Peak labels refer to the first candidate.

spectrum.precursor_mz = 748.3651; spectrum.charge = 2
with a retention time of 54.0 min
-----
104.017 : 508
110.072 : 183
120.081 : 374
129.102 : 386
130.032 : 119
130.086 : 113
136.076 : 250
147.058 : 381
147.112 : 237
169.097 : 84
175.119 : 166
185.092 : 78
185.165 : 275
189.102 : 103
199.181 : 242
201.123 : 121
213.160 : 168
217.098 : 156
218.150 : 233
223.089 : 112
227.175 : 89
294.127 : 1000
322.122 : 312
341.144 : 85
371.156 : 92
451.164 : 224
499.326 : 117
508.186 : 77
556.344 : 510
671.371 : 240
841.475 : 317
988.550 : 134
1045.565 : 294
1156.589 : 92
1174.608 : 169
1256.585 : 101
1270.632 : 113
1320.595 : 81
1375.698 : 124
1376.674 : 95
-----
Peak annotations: 147.112: y1, 218.150: y2, 499.326: y5, 556.344: y6, 671.371: y7, 841.475: y9, 988.550: y10, 1045.565: y11, 1174.608: y12, 322.122: b2, 451.164: b3, 508.186: b4, 129.102: y1-H2O, 130.086: y1-NH3, 201.123: y2-NH3, 1156.589: y12-H2O, 147.058: a1, 294.127: a2, 169.097: internal PA, 341.144: internal DGPA, 120.081: immonium F
Peptide call: C[+71.0371]FEGFGIDGPAIAK
Confidence in the match: 0.99
Also possible: none close
Chemical formula: C68H102N16O20S
Calculated mass: 1494.7177 Da
Precursor error: -1.4 ppm
Backbone bonds with an ion: 9 of 13
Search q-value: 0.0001
Protein: Complement factor H (CFH, P08603)
Protein positions: 959-972
Taxon: Homo sapiens
Residues the ladder does not order: C1-F2, G6-I7, P10-I12

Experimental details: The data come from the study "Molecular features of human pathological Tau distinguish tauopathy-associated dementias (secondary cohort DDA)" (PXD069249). The analysed material came from Homo sapiens. Experimental condition: material: brain tissue, Brodmann area 39; extract: sarkosyl-insoluble fraction; clinical group: progressive supranuclear palsy. Protease for the digest: trypsin. The instrument in this experiment was Q Exactive HF; ions were fragmented by HCD.